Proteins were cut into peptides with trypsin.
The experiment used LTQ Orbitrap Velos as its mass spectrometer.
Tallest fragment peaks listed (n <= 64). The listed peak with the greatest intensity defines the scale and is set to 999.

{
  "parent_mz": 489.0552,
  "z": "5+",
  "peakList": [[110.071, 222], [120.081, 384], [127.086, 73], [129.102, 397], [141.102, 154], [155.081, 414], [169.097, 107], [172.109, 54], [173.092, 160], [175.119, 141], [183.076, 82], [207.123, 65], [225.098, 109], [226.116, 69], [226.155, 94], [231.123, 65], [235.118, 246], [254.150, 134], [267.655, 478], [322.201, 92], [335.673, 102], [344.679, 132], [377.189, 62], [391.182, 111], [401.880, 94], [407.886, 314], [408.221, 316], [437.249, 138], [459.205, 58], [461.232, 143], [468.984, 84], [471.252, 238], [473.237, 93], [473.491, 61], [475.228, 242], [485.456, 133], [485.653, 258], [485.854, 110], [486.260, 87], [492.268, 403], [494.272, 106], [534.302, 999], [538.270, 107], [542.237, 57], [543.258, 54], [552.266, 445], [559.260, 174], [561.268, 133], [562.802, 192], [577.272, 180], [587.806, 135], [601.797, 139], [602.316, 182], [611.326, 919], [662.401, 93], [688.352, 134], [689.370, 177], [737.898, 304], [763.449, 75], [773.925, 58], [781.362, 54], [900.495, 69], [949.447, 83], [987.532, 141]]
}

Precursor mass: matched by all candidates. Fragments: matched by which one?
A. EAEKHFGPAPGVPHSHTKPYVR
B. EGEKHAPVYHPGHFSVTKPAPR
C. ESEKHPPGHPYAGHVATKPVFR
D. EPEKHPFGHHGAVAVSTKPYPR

Selected: A, EAEKHFGPAPGVPHSHTKPYVR. Matched b and y ions by option: 16 for A, 2 for B, 1 for C and 2 for D.

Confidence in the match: 99%
Ion assignments: 534.302 is y4 | 611.326 is y10++ | 267.655 is y4++ | 552.266 is b11-H2O++ | 155.081 is internal-GP | 492.268 is y13+++ | 120.081 is immonium F | 408.221 is y10+++ isotope | 407.886 is y10+++ | 737.898 is y13++ | 485.653 is precursor-NH3^5 | 235.118 is internal-PH | 475.228 is b9-H2O++ | 110.071 is immonium H | 562.802 is y9++ | 602.316 is y10-H2O++ | 577.272 is b5-H2O | 689.370 is y12++ | 173.092 is a2 | 141.102 is internal-PA-CO | 175.119 is y1 | 987.532 is y8 | 601.797 is b12-H2O++ | 437.249 is y3 | 688.352 is internal-PHSHTK | 254.150 is internal-PGV | 485.456 is precursor-H2O^5 | 561.268 is b11++ | 391.182 is b7-H2O++ | 485.854 is precursor-NH3^5 isotope | 225.098 is internal-HS | 169.097 is internal-PA | 494.272 is y8++ | 226.155 is internal-KP | 662.401 is y5 | 949.447 is b9-H2O | 183.076 is b2-H2O | 763.449 is y6 | 127.086 is internal-GP-CO | 226.116 is internal-GPA | 900.495 is y7 | 207.123 is internal-PH-CO | 781.362 is b7-H2O